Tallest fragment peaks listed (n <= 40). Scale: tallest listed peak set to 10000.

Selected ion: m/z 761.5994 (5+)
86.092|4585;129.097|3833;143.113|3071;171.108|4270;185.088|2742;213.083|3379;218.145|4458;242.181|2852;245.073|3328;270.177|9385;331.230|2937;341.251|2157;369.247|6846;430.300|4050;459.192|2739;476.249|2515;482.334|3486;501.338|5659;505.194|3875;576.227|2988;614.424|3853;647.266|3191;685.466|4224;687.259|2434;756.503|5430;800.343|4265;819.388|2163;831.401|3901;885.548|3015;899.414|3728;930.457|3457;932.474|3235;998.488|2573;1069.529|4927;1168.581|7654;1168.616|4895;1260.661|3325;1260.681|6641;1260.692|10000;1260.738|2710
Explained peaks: 331.23 = y3; 430.30 = y4; 501.34 = y5; 614.42 = y6; 685.47 = y7; 756.50 = y8; 885.55 = y9; 1260.68 = y12; 270.18 = b3; 369.25 = b4; 482.33 = b5; 1069.53 = b10; 1168.58 = b11; 341.25 = a4; 476.25 = int IFSQ; 505.19 = int EPDY; 576.23 = int PDYEA; 647.27 = int PDYEAA
Proposed peptide: AVVVIDENDNVIFSQLVDEITTEPDYEAALAVLKA (90%)
Mods: none
Elemental formula: C170H271N39O59
Calculated mass: 3802.9404 Da
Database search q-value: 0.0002
From protein: Thiol peroxidase (tpx, P0A864)
Protein positions: 134-168
Measured neutral mass: 3802.961 Da

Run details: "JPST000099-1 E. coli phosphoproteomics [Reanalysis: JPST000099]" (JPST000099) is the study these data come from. Taxon: Escherichia coli. Conditions of this sample: extract: phosphopeptide enrichment. The protease used was trypsin. The measurements were made on TripleTOF 5600.